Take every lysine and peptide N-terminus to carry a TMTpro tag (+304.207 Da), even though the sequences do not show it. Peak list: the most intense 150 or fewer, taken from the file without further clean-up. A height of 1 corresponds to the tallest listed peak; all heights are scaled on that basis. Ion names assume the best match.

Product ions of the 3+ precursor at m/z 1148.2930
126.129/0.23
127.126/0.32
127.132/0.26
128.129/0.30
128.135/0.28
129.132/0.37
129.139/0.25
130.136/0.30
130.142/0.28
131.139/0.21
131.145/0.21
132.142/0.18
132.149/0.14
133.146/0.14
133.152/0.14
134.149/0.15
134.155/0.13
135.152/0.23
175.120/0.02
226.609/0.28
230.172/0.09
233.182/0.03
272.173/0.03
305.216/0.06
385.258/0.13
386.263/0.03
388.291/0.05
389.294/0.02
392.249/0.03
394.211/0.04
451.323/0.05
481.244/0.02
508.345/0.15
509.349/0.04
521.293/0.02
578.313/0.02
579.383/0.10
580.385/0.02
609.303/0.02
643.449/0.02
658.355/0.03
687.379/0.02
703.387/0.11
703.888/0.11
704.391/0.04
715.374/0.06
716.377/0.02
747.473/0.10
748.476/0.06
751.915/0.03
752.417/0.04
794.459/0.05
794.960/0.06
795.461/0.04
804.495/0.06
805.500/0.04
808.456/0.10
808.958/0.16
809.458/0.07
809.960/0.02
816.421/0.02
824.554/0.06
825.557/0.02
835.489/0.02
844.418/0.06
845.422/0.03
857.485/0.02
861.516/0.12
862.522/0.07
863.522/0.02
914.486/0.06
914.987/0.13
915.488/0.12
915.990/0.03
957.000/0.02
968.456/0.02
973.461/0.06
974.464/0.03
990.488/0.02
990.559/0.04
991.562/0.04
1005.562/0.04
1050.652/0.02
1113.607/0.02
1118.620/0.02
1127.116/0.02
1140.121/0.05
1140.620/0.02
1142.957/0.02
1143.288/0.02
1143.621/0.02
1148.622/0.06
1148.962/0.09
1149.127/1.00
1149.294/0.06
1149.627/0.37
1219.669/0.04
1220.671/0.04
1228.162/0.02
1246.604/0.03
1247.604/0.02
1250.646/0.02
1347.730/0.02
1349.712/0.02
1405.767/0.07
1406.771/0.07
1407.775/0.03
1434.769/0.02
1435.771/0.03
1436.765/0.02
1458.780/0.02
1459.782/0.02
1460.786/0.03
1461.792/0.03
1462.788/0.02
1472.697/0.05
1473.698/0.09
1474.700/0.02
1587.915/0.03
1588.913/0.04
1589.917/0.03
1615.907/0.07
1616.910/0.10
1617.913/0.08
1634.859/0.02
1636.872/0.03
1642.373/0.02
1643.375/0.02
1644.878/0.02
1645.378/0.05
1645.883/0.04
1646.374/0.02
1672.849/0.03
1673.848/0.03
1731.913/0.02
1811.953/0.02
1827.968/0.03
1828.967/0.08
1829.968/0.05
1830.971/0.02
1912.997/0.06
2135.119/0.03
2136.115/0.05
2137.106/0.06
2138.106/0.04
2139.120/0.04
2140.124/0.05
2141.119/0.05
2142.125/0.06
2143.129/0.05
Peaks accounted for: 129.132 is reporter ion, 127.126 is reporter ion, 128.129 is reporter ion, 130.136 is reporter ion, 128.135 is reporter ion, 130.142 is reporter ion, 127.132 is reporter ion, 129.139 is reporter ion, 135.152 is reporter ion, 126.129 is reporter ion, 131.139 is reporter ion, 131.145 is reporter ion, 132.142 is reporter ion, 808.958 is b9^2 isotope, 134.149 is reporter ion, 508.345 is y2, 133.152 is reporter ion, 132.149 is reporter ion, 133.146 is reporter ion, 134.155 is reporter ion, 861.516 is y7, 703.387 is b7^2, 703.888 is b7^2 isotope, 579.383 is y3, 808.456 is b9^2, 1616.910 is b9 isotope, 747.473 is y5, 1617.913 is b9 2nd isotope, 1406.771 is b7 isotope, 809.458 is b9^2 2nd isotope, 1615.907 is b9, 1405.767 is b7, 862.522 is y7 isotope, 305.216 is intact tag, 973.461 is b6, 715.374 is b4, 804.495 is y6, 914.486 is y16^2, 844.418 is b5, 748.476 is y5 isotope, 451.323 is y1, 991.562 is y8 isotope, 509.349 is y2 isotope, 1220.671 is y10 isotope, 394.211 is internal-PPAQ, 990.559 is y8, 1588.913 is a9 isotope, 805.500 is y6 isotope, 1219.669 is y10, 704.391 is b7^2 2nd isotope, 752.417 is b8^2 isotope, 1827.968 is y16, 974.464 is b6 isotope, 1587.915 is a9, 1407.775 is b7 2nd isotope, 845.422 is b5 isotope, 1435.771 is y12 isotope, 751.915 is b8^2, 1461.792 is y23^2, 392.249 is b1, 1589.917 is a9 2nd isotope, 521.293 is b2, 1118.620 is y9, 580.385 is y3 isotope, 809.960 is b9^2 3rd isotope, 578.313 is b3, 687.379 is a4, 863.522 is y7 2nd isotope, 716.377 is b4 isotope, 1434.769 is y12, 643.449 is internal-KPL, 481.244 is internal-PPAQS, 609.303 is internal-PPAQSQ, 1436.765 is y12 2nd isotope, 816.421 is a5, 1347.730 is y11
Possible sequences:
1. SEGHEEKPLPPAQSQTQEGGPAAGK [99%]
Modified residues: only the fixed ones; Molecular formula: C130[13C]21H243N35[15N]6O49; Intensity explained: 61%; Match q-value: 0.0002; Source protein: Microtubule-associated protein 6 (Map6, Q7TSJ2); Protein positions: 294-318; Species: Mus musculus; Observed mass: 3441.857 Da; Order taken from the database: P10-Q13, P21-A22

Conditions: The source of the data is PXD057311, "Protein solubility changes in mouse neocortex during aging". The sample comes from Mus musculus. Experimental condition: run type: fraction series; material: neocortex; fraction: basic pH fraction 54. Enzymatic digestion was performed using trypsin. How were the spectra acquired? On Orbitrap Exploris 480, using HCD.